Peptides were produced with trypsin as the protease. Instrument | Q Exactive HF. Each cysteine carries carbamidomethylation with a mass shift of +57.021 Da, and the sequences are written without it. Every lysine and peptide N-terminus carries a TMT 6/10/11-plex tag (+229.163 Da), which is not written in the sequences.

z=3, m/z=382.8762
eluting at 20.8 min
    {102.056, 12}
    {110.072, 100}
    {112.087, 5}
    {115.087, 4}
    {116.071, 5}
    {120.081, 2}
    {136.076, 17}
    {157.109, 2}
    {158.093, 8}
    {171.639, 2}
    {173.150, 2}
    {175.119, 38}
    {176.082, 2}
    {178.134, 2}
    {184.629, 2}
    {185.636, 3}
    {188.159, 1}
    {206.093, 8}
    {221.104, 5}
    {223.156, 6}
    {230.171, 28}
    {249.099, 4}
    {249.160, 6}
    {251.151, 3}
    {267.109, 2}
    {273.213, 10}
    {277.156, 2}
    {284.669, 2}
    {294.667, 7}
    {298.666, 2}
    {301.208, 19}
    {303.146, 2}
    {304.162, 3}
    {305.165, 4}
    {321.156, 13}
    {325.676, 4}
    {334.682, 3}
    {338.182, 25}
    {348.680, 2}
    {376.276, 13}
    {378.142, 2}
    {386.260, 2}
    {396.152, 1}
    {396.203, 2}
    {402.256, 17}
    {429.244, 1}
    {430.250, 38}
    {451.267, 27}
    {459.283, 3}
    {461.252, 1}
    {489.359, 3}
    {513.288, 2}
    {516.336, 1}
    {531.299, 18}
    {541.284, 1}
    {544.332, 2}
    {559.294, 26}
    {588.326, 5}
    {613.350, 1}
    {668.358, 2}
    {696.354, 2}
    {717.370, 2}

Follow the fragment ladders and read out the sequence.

In neutral form, the 3+ precursor at m/z 382.8762 has a mass of 1145.607 Da.

y ladder, starting at 19.018 for water plus a proton, read from the C-terminus:
y1 175.119: +156.101 = R
y2 338.182: +163.063 = Y
y3 451.267: +113.085 = L/I
y4 588.326: +137.059 = H
y5 717.370: +129.044 = E
Subtract the last y ion from the whole peptide (MH+): 429.24 = perhaps A + E, after taking off the terminal +229.16 (order unknown)

Here is the b series, read from the N-terminus and starting from a proton (1.007):
b1 301.208: +300.201 = A with the terminal +229.16
b2 430.250: +129.042 = E
b3 559.294: +129.044 = E
b4 696.354: +137.060 = H
Subtract the last b ion from the whole peptide (MH+, less water): 432.25 = an unresolved gap

The peptide that matches is AEEHIYR, with a calculated mass of 1145.603 Da. The steps do not tell L from I, so the letters chosen there are not shown by the ladders.

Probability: 99%
Annotated peaks:
102.056  Imm-E
110.072  Imm-H
112.087  Imm-R-NH3
136.076  Imm-Y
157.109  y1-H2O
158.093  y1-NH3
175.119  y1
223.156  int(HI-CO)
230.171  intact tag
249.099  int(EH-H2O)
249.160  int(IY-CO)
251.151  int(HI)
267.109  int(EH)
273.213  a1
277.156  int(IY)
294.667  y4++
301.208  b1
321.156  y2-NH3
338.182  y2
348.680  b4++
378.142  int(EEH-H2O)
396.152  int(EEH)
402.256  a2
430.250  b2
451.267  y3
531.299  a3
541.284  b3-H2O
559.294  b3
588.326  y4
668.358  a4
696.354  b4
717.370  y5